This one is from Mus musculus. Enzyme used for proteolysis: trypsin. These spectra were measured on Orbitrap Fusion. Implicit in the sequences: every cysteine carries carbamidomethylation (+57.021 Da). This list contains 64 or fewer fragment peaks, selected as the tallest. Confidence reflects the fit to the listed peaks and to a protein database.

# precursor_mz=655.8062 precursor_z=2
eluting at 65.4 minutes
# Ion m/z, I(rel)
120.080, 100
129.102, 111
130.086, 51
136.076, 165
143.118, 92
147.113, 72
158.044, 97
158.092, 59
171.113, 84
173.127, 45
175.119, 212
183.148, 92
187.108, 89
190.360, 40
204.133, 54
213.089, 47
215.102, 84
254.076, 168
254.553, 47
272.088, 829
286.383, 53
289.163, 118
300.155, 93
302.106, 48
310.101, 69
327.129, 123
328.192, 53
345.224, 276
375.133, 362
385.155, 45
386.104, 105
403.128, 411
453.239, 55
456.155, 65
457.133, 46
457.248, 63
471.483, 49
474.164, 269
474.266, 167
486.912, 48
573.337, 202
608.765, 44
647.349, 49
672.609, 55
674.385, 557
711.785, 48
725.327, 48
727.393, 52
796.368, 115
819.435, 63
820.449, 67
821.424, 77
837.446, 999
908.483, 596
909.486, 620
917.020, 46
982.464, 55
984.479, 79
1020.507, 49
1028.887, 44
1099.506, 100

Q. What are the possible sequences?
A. (+27.99)-ENMAYTVEGIR (good, 90%)

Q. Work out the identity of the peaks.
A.
- y(7), 837.446
- b(2), 272.088
- y(8) 13C, 909.486
- y(8), 908.483
- y(6), 674.385
- b(3), 403.128
- a(3), 375.133
- y(3), 345.224
- b(4), 474.164
- y(1), 175.119
- y(5), 573.337
- b(2)-H2O, 254.076
- y(4), 474.266
- immonium Y, 136.076
- b(3)-NH3, 386.104
- b(1), 158.044
- internal EGI, 300.155
- internal GI-CO, 143.118
- internal GI, 171.113
- b(4)-H2O, 456.155
- y(7)-H2O, 819.435
- y(1)-NH3, 158.092

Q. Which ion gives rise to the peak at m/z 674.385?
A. m/z 674.385 is labelled y(6), which refers to the last 6 residues (TVEGIR), charge 1+.